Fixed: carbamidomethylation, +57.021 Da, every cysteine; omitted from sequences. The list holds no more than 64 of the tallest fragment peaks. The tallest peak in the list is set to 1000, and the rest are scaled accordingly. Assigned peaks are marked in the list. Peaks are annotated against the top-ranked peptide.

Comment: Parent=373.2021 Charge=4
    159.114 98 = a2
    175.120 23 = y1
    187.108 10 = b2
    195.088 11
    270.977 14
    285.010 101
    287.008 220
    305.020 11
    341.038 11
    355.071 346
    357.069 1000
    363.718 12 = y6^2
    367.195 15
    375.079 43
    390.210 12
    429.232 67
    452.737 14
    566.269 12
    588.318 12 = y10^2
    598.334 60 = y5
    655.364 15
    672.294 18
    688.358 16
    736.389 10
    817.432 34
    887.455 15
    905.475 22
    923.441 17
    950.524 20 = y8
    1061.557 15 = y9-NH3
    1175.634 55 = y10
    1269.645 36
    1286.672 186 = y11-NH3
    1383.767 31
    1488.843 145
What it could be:
1. SVQPQSHKPQPTR 99%
Modifications: none
Monoisotopic mass: 1488.7797 Da
Mass error: -0.3 ppm
Share of listed intensity explained: 18%
From protein: La-related protein 1 (LARP1, Q6PKG0)
Observed mass: 1488.779 Da

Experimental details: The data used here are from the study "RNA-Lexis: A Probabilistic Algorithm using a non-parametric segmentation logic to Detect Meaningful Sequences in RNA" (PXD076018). The analysed material came from Homo sapiens. The proteins were cleaved with trypsin. Which instrument? Orbitrap Exploris 480. Fragment peaks have been charge-reduced to 1+ wherever their charge could be determined.